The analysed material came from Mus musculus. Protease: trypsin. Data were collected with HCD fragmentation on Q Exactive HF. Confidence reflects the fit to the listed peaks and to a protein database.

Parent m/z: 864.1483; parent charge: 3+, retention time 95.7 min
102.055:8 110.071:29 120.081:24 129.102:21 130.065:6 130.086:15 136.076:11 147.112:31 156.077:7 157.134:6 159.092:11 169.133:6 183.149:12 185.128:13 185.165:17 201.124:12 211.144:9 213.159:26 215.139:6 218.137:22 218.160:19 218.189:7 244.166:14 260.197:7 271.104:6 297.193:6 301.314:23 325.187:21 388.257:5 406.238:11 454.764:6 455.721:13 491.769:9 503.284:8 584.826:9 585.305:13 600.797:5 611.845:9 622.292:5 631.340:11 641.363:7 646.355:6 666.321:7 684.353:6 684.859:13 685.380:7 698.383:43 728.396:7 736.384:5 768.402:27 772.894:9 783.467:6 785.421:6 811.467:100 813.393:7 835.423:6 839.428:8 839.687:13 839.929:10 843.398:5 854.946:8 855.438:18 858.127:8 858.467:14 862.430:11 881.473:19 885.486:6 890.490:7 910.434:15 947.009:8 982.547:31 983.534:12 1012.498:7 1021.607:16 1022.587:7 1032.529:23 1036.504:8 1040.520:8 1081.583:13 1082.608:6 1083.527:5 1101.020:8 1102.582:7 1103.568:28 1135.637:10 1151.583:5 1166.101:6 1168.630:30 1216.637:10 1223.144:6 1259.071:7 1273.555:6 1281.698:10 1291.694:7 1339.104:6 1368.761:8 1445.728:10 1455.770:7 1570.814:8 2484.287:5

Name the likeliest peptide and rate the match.
RDEALILPINSSLSVTLHQDQLK, 99%

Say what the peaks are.
102.055 immonium E | 110.071 immonium H | 129.102 y1-H2O | 130.086 y1-NH3 | 147.112 y1 | 157.134 int(AL-CO) | 183.149 int(LP-CO) | 185.128 int(AL) | 201.124 int(SL) | 211.144 int(LP) | 215.139 int(TL) | 260.197 y2 | 325.187 int(PIN) | 388.257 y3 | 406.238 b7 2+ | 454.764 b8 2+ | 491.769 y8 2+ | 503.284 y4 | 584.826 y10 2+ | 585.305 b5 | 611.845 b11 2+ | 631.340 y5 | 641.363 y11 2+ | 646.355 b12-H2O 2+ | 698.383 b6 | 728.396 y13 2+ | 768.402 y6 | 785.421 y14 2+ | 811.467 b7 | 858.127 precursor-H2O 3+ | 858.467 precursor-NH3 3+ | 881.473 y7 | 890.490 y16 2+ | 947.009 y17 2+ | 982.547 y8 | 1021.607 b9 | 1081.583 y9 | 1135.637 b10 | 1151.583 y10-NH3 | 1166.101 b21 2+ | 1168.630 y10 | 1281.698 y11 | 1291.694 b12-H2O | 1368.761 y12 | 1455.770 y13